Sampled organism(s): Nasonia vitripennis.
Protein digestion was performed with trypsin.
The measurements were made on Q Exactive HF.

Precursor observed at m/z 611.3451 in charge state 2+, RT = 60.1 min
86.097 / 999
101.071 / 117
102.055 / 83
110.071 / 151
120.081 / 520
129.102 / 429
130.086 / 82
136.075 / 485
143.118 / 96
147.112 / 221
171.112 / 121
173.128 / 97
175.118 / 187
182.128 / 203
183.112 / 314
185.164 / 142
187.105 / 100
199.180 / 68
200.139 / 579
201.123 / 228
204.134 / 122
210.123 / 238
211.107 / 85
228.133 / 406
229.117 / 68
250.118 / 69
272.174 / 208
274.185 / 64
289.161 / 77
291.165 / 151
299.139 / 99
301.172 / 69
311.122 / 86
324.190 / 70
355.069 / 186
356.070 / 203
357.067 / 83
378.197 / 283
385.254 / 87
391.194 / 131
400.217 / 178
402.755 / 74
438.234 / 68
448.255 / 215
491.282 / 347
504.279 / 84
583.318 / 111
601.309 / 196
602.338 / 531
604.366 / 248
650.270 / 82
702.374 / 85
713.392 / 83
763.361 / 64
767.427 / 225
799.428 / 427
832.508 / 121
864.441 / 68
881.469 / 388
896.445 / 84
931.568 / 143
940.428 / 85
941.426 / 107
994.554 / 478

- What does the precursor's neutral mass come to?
  1220.676 Da, the result of (m/z minus 1.00728) times 2.

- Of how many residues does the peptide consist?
  Number of residues: 11.

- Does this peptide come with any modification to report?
  Nope.

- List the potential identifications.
  - QVINYILSSGK (0.99)

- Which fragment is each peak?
  147.112 (y1); 204.134 (y2); 291.165 (y3); 378.197 (y4); 491.282 (y5); 604.366 (y6); 767.427 (y7); 881.469 (y8); 994.554 (y9); 228.133 (b2); 129.102 (y1-H2O); 130.086 (y1-NH3); 187.105 (y2-NH3); 864.441 (y8-NH3); 210.123 (b2-H2O); 211.107 (b2-NH3); 324.190 (b3-NH3); 438.234 (b4-NH3); 713.392 (b6-H2O); 101.071 (a1); 200.139 (a2); 602.338 (p-H2O++); 173.128 (internal LS-CO); 183.112 (internal LS-H2O); 201.123 (internal LS); 391.194 (internal INY); 504.279 (internal INYI); 86.097 (imm(L/I)); 136.075 (imm(Y))
Another precursor seems to contribute: VAIIQHGLVVPTSEPIR (3+), giving 171.112 (b2); 175.118 (y1); 385.254 (y3); 702.374 (y6); 799.428 (y7); 931.568 (b9)